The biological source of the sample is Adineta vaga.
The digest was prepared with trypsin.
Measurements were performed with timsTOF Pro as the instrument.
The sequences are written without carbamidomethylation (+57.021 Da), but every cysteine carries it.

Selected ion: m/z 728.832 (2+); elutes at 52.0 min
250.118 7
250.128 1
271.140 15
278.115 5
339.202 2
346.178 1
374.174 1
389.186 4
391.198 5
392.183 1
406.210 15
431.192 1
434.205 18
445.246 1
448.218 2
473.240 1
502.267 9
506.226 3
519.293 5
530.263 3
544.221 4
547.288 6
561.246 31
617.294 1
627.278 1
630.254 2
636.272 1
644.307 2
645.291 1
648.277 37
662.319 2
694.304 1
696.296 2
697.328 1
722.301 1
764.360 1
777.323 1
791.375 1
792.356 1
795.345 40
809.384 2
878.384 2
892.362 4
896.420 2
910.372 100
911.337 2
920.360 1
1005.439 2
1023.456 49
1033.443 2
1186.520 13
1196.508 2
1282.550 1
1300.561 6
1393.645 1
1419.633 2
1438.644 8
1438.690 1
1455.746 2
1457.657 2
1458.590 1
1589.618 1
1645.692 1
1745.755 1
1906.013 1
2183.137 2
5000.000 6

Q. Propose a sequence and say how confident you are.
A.
  GVNYIDFSPCER - very strong

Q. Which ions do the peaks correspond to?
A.
250.118: internal NY-CO
271.140: b3
278.115: internal NY
391.198: internal NYI
392.183: internal YID
406.210: a4
434.205: b4
506.226: internal NYID
519.293: a5
530.263: b5-NH3
544.221: y4-NH3
547.288: b5
561.246: y4
644.307: b6-H2O
645.291: b6-NH3
648.277: y5
662.319: b6
791.375: b7-H2O
792.356: b7-NH3
795.345: y6
809.384: b7
892.362: y7-H2O
896.420: b8
910.372: y7
1005.439: y8-H2O
1023.456: y8
1186.520: y9
1282.550: b11
1300.561: y10

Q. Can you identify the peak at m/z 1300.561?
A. At m/z 1300.561: y10, corresponding to the last 10 residues (NYIDFSPCER), charge 1+.